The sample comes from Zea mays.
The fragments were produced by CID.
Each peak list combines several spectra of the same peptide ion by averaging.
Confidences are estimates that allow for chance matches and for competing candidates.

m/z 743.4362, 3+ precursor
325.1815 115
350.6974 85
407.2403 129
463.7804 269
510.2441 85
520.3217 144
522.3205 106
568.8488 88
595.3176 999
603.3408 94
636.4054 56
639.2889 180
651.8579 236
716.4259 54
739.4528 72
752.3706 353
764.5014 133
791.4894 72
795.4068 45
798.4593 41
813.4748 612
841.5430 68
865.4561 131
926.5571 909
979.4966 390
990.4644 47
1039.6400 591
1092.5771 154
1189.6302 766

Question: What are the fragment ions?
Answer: y4 = 510.2441, y5 = 639.2889, y6 = 752.3706, y7 = 865.4561, y8 = 979.4966, y9 = 1092.5771, y10 = 1189.6302, y10++ = 595.3176, y11++ = 651.8579, b5 = 603.3408, b6++ = 350.6974, b7 = 813.4748, b7++ = 407.2403, b8 = 926.5571, b8++ = 463.7804, b9 = 1039.6400, b9++ = 520.3217, b10++ = 568.8488, int(PIN) = 325.1815, int(PTPIL) = 522.3205

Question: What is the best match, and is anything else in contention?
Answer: YIKPTPILLPINILEDFTK (99%)

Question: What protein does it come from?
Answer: ATP synthase subunit a, chloroplastic (atpI, P17344), residues 164 to 182.

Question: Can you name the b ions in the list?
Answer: b5, b6, b7, b8, b9 and b10.

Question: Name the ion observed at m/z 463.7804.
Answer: m/z 463.7804 represents b8++, namely the first 8 residues (YIKPTPIL), charge 2+.

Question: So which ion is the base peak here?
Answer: For m/z 595.3176, the assignment is y10++: the last 10 residues (PINILEDFTK), charge 2+.